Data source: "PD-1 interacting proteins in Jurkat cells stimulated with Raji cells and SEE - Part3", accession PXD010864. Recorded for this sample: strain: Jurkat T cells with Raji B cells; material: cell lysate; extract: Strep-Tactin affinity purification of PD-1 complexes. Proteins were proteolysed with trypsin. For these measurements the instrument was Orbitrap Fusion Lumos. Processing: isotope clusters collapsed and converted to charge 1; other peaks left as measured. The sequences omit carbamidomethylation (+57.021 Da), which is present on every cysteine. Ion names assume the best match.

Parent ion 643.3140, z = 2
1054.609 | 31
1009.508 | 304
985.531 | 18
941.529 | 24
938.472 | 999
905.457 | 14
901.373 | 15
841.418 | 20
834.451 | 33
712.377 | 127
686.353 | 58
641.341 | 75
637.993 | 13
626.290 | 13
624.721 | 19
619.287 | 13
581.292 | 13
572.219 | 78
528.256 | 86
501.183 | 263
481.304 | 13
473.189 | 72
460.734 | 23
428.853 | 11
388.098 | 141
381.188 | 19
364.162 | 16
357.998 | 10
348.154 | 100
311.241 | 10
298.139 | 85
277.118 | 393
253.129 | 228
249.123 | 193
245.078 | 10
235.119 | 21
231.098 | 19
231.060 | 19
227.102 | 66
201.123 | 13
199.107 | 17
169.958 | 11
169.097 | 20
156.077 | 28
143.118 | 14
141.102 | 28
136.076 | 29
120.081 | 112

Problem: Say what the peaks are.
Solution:
* 156.08 = y1
* 253.13 = y2
* 381.19 = y3
* 528.26 = y4
* 641.34 = y5
* 712.38 = y6
* 841.42 = y7
* 938.47 = y8
* 1009.51 = y9
* 277.12 = b2
* 348.15 = b3
* 235.12 = y2-H2O
* 364.16 = y3-NH3
* 460.73 = y8-H2O 2+
* 249.12 = a2
* 141.10 = int. AP-CO
* 169.10 = int. AP
* 199.11 = int. PE-CO
* 227.10 = int. PE
* 298.14 = int. EAP
* 686.35 = int. PEALFQ
* 120.08 = F immonium

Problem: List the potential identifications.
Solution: FEAPEALFQPH, confident, 99%